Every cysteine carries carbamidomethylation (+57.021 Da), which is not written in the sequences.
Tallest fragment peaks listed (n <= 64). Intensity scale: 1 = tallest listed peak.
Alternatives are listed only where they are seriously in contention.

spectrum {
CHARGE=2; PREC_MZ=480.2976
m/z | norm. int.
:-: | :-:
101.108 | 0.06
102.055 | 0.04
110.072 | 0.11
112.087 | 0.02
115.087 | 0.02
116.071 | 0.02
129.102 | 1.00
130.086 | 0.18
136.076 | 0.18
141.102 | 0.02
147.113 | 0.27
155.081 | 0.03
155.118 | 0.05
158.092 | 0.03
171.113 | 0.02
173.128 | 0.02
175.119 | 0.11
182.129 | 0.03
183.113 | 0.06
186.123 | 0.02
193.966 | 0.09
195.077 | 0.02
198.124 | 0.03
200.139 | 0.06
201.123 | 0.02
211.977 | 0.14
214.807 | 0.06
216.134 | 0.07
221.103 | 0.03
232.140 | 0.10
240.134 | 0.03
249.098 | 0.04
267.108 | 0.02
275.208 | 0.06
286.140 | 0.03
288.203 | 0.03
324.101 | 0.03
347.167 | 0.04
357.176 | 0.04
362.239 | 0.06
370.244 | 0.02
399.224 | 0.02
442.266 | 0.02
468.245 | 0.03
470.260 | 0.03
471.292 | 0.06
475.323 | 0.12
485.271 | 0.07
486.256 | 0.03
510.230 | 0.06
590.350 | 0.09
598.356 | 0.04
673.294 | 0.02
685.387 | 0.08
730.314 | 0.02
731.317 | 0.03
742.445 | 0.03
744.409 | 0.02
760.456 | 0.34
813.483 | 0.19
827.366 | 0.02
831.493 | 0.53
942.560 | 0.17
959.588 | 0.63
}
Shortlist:
- KAGIDLSKK (prob. 99%)
Modifications: none | Formula: C42H78N12O13 | Error: -0.5 ppm | Share of listed intensity explained: 72% | Backbone bonds with an ion: 7 of 8 | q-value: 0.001 | Measured neutral mass: 958.581 Da
Annotation: 101.108 is a1 | 129.102 is y1-H2O | 130.086 is y1-NH3 | 147.113 is y1 | 171.113 is internal GI | 173.128 is internal LS-CO | 182.129 is b2-H2O | 183.113 is b2-NH3 | 198.124 is internal SK-H2O | 200.139 is b2 | 201.123 is internal LS | 216.134 is internal SK | 240.134 is b3-NH3 | 275.208 is y2 | 286.140 is internal GID | 357.176 is internal AGID | 362.239 is y3 | 370.244 is b4 | 399.224 is internal GIDL | 468.245 is b5-NH3 | 471.292 is p-H2O(2+) | 475.323 is y4 | 485.271 is b5 | 590.350 is y5 | 598.356 is b6 | 685.387 is b7 | 742.445 is y7-H2O | 760.456 is y7 | 813.483 is b8 | 831.493 is y8 | 959.588 is p

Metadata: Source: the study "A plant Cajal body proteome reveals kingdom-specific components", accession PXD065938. Sampled organism(s): Nicotiana benthamiana. Conditions of this sample: material: leaf; extract: streptavidin-enriched biotinylated proteins; treatment: biotin labelling; method: Q Exactive HF, top7; pooled peak list. Proteins were digested with trypsin. Where isotope peaks gave a fragment's charge, it was converted to its singly charged m/z.